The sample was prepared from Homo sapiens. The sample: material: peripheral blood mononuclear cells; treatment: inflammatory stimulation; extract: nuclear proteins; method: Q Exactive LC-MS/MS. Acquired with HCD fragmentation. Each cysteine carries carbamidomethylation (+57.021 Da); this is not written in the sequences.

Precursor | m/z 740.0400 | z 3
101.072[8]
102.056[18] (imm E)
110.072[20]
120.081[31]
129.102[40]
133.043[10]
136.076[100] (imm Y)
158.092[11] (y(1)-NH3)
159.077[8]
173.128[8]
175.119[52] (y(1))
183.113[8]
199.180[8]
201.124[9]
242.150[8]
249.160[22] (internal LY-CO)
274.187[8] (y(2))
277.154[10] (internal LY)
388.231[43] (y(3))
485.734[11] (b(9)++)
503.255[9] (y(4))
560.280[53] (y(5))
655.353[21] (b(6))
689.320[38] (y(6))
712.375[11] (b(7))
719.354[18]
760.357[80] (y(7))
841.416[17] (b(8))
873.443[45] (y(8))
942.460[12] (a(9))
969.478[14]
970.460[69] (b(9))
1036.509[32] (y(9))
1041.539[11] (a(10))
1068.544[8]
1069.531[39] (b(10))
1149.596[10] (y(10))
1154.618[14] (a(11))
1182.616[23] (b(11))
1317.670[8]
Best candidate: VRINGDGQ[Deamidated]EVLYLAEGDNVR (95%)
PTMs: deamidation on Q8; Chemical formula: C94H152N28O34; Share of listed intensity explained: 79%; Source protein: V-set and immunoglobulin domain-containing protein 8 (VSIG8, P0DPA2); Location: 22-41; Organism: Homo sapiens; Measured neutral mass: 2217.098 Da; Residues the ladder does not order: V1-D6